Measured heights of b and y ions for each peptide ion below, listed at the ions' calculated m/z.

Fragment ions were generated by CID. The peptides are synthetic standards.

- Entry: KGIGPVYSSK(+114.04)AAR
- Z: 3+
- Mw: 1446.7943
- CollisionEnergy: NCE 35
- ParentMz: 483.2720
Peak,Mass,Rel. Int.,annotation
1,175.119,150,y(1)
2,186.124,40,b(2)
3,227.145,70,b(5)++
4,246.156,190,y(2)
5,276.679,30,b(6)++
6,280.169,130,y(4)++
7,299.208,40,b(3)
8,317.193,530,y(3)
9,323.685,380,y(5)++
10,356.229,70,b(4)
11,358.211,120,b(7)++
12,367.201,540,y(6)++
13,401.727,110,b(8)++
14,445.243,1000,b(9)++
15,448.733,500,y(7)++
16,453.282,70,b(5)
17,498.267,20,y(8)++
18,546.793,70,y(9)++
19,552.350,690,b(6)
20,559.331,320,y(4)
21,566.311,180,b(10)++
22,575.304,180,y(10)++
23,601.830,160,b(11)++
24,631.846,100,y(11)++
25,637.349,310,b(12)++
26,646.363,400,y(5)
27,660.357,640,y(12)++
28,715.414,470,b(7)
29,733.395,370,y(6)
30,802.446,190,b(8)
31,889.478,60,b(9)
32,896.458,60,y(7)

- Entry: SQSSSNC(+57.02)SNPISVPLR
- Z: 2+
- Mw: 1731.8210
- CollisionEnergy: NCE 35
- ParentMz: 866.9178
Peak,Mass,Rel. Int.,annotation
1,385.256,1000,y(3)
2,484.324,200,y(4)
3,571.356,370,y(5)
4,591.237,10,b(6)
5,684.440,30,y(6)
6,715.856,30,y(13)++
7,751.268,30,b(7)
8,759.372,110,y(14)++
9,781.493,540,y(7)
10,823.402,10,y(15)++
11,838.300,50,b(8)
12,895.536,80,y(8)
13,952.343,110,b(9)
14,982.568,100,y(9)
15,1142.599,80,y(10)
16,1162.479,110,b(11)
17,1249.511,60,b(12)
18,1256.642,50,y(11)
19,1343.674,50,y(12)
20,1348.580,330,b(13)
21,1430.706,40,y(13)
22,1517.738,40,y(14)
23,1558.717,20,b(15)

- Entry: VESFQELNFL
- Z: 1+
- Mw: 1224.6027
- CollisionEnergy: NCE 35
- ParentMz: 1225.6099
Peak,Mass,Rel. Int.,annotation
1,591.277,30,b(5)
2,635.340,20,y(5)
3,720.320,60,b(6)
4,763.398,40,y(6)
5,833.404,180,b(7)
6,910.467,20,y(7)
7,947.447,280,b(8)
8,997.499,40,y(8)
9,1094.515,1000,b(9)